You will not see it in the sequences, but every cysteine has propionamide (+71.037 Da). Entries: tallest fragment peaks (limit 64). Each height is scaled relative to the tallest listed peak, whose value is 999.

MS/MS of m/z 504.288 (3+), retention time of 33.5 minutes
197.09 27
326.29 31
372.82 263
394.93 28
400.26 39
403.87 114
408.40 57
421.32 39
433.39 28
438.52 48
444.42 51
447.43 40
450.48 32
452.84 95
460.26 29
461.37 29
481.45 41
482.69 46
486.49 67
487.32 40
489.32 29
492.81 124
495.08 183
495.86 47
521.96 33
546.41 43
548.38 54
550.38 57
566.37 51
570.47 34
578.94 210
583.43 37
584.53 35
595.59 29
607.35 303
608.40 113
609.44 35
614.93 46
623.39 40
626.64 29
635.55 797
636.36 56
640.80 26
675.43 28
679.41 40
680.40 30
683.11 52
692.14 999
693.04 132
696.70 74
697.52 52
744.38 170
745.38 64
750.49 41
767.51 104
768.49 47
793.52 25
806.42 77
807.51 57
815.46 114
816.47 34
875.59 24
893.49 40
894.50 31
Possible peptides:
1. KLINNIAHGEVFR [near certain, 99%]
Elemental formula: C68H111N21O18
Cleavages seen: 10 of 12
Precursor neutral mass: 1509.842 Da
Stretches of unproven order: V11-R13
Fragment matches: 692.14 = y12++, 635.55 = y11++, 607.35 = y5, 372.82 = y6++, 578.94 = y10++, 744.38 = y6, 815.46 = y7, 608.40 = y5 M+1, 767.51 = b7, 452.84 = b8++, 745.38 = y6 M+1, 550.38 = y4, 566.37 = b5-NH3, 768.49 = b7 M+1, 421.32 = y3, 583.43 = b5, 816.47 = y7 M+1, 521.96 = y9++

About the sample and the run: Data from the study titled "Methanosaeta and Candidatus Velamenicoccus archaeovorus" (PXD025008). Metaproteomics of a methanogenic limonene-degrading enrichment culture containing Methanosaeta and the Omnitrophica (OP3) epibiont Candidatus Velamenicoccus archaeovorus, to study its predatory metabolism. Two replicate cultures were split by differential centrifugation into three cell fractions (10kS cells, 100S aggregates, 100S cells), each separated by SDS-PAGE into 10 gel slices. Conditions of this sample: run type: fraction series; organism: Methanosaeta and Candidatus Velamenicoccus archaeovorus (enrichment culture); material: cells; medium: methanogenic medium with limonene as carbon source; fraction: gel slice 10. Digestion was done with trypsin. Acquisition: CID on LTQ Orbitrap Velos. Fragment tolerance: 0.5 m/z.